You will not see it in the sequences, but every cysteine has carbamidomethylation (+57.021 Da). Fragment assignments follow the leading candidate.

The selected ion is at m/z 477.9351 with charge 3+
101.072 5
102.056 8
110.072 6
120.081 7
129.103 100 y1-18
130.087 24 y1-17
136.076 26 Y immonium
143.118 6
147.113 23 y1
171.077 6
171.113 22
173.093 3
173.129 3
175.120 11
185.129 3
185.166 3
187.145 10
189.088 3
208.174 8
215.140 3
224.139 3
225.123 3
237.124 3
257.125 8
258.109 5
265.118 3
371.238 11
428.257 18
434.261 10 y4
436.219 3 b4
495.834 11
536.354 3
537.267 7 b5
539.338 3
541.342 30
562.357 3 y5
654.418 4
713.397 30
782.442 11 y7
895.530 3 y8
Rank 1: SGKYTLGYKSTVK
Estimated probability: 99%
Mods: none
Calculated mass: 1430.7769 Da
Intensity explained: 47%
Backbone bonds with an ion: 6 of 12
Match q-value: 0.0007
Protein: Large ribosomal subunit protein eL30 (RPL30, P14120)
Residues: 20-32
Species: Saccharomyces cerevisiae
Residues whose order the peaks leave open: S1-Y4, G7-Y8, S10-V12

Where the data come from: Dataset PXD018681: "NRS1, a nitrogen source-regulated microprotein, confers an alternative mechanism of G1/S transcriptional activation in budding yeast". Organism(s): Saccharomyces cerevisiae. Sample details: strain: S288C (BY4741); material: cells; extract: anti-MYC immunoprecipitate. The proteins were cleaved with trypsin. These spectra were measured on Q Exactive HF.